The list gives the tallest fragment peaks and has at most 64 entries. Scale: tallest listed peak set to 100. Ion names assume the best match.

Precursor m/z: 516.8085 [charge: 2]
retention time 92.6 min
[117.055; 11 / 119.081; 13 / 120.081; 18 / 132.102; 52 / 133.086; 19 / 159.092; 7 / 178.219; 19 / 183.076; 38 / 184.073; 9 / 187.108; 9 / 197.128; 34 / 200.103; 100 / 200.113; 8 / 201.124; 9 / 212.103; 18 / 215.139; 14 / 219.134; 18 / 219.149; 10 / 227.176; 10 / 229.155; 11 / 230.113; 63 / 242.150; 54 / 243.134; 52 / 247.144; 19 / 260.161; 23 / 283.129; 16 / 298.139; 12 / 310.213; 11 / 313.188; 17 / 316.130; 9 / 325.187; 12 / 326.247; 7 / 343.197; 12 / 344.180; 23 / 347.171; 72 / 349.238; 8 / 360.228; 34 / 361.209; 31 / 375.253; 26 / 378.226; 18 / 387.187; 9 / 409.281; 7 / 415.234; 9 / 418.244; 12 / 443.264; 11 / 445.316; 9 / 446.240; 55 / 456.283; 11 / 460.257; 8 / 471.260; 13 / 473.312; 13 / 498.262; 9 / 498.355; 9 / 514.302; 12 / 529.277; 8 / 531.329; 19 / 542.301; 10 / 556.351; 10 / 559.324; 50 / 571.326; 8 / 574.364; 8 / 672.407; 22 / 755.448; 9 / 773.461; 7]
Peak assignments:
| m/z | ion |
|---|---|
| 132.102 | y1 |
| 260.161 | y2 |
| 361.209 | y3 |
| 200.103 | b2 |
| 347.171 | b3 |
| 446.240 | b4 |
| 559.324 | b5 |
| 672.407 | b6 |
| 773.461 | b7 |
| 242.150 | y2-H2O |
| 243.134 | y2-NH3 |
| 343.197 | y3-H2O |
| 344.180 | y3-NH3 |
| 456.283 | y4-H2O |
| 183.076 | b2-NH3 |
| 542.301 | b5-NH3 |
| 755.448 | b7-H2O |
| 418.244 | a4 |
| 531.329 | a5 |
| 197.128 | internal LT-H2O |
| 212.103 | internal TQ-H2O |
| 215.139 | internal LT |
| 219.149 | internal FV-CO |
| 227.176 | internal LL |
| 230.113 | internal TQ |
| 247.144 | internal FV |
| 326.247 | internal VLL |
| 360.228 | internal FVL |
| 473.312 | internal FVLL |
| 120.081 | immonium F |
Match: AQFVLLTQI [99%]
Chemical formula: C49H81N11O13; Precursor mass error: +0.9 ppm; Cleavages seen: 7 of 8; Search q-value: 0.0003; Protein: Protein C-mannosyl-transferase DPY19L1 (DPY19L1, Q2PZI1); Residues: 258-266; Precursor neutral mass: 1031.602 Da

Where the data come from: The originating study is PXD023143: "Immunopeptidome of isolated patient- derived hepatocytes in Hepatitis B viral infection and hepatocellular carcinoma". Sample origin: Homo sapiens. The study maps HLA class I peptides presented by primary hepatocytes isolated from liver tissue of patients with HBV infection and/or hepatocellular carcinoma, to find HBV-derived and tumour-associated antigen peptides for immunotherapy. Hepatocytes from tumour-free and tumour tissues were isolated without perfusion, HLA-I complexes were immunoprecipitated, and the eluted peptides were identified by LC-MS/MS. Conditions of this sample: extract: HLA-I bound peptides (immunoprecipitation). Prep note: protease digestion skipped. Recorded with HCD fragmentation (instrument: Orbitrap Fusion Lumos).